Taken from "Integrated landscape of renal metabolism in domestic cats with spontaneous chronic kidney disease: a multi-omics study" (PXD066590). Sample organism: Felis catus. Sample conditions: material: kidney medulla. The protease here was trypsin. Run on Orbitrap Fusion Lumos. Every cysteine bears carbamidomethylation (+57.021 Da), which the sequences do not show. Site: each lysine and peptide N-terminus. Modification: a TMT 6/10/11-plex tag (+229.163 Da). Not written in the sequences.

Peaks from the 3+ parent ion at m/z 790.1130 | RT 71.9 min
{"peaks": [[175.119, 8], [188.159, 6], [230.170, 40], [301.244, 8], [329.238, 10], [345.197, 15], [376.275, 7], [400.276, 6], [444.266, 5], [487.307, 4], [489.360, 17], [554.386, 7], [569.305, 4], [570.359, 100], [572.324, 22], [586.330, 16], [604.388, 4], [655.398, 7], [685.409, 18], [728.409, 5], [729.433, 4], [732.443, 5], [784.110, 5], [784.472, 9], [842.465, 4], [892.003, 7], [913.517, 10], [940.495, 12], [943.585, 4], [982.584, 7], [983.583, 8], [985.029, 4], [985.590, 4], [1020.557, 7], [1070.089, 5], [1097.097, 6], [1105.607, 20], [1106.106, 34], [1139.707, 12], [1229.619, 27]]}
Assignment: VASLENSEGYKQDLK
How sure: 0.99
PTMs: only the fixed ones | Chemical formula: C96[13C]12H177N22[15N]3O33 | Precursor mass error: -3.5 ppm | Share of listed intensity explained: 28% | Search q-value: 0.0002 | Organism: Felis catus
Fragment assignments:
| m/z | ion |
|---|---|
| 230.170 | whole tag |
| 301.244 | a1 |
| 329.238 | b1 |
| 376.275 | y1 |
| 400.276 | b2 |
| 487.307 | b3 |
| 489.360 | y2 |
| 604.388 | y3 |
| 655.398 | y7 2+ |
| 729.433 | b5 |
| 732.443 | y4 |
| 784.110 | p-H2O 3+ |
| 940.495 | b13 2+ |
| 985.029 | y13 2+ |
| 1020.557 | y14 2+ |